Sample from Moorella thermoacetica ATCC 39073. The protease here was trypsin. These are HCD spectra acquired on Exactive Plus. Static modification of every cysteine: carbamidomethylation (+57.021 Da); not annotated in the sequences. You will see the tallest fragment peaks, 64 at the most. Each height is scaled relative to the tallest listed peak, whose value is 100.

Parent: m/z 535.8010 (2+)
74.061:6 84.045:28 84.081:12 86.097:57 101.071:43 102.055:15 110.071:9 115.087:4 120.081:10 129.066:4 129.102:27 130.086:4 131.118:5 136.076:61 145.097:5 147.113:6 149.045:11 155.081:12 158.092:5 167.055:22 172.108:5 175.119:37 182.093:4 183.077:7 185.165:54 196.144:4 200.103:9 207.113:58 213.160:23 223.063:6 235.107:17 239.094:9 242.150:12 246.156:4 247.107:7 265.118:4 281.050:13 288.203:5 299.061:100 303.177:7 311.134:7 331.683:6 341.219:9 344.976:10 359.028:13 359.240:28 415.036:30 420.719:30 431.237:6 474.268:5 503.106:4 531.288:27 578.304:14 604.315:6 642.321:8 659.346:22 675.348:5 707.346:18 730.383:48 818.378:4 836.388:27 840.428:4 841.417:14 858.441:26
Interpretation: VLQAQGDALR
How sure: 0.99
Modified residues: none
Elemental formula: C45H79N15O15
Error: -0.5 ppm
Matched intensity: 43%
Bonds covered: 8 of 9
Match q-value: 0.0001
Peaks accounted for:
- 175.119: y1
- 288.203: y2
- 359.240: y3
- 474.268: y4
- 531.288: y5
- 659.346: y6
- 730.383: y7
- 858.441: y8
- 213.160: b2
- 341.219: b3
- 158.092: y1-NH3
- 642.321: y6-NH3
- 840.428: y8-H2O
- 841.417: y8-NH3
- 420.719: y8-H2O++
- 185.165: a2
- 84.045: imm Q-NH3
- 86.097: imm L/I
- 101.071: imm Q
Apparently also in the isolation window: AYEEFQQR/2 at m/z 535.75, with b2 235.107, y2 303.177, y3 431.237, y4 578.304, y5 707.346, y6 836.388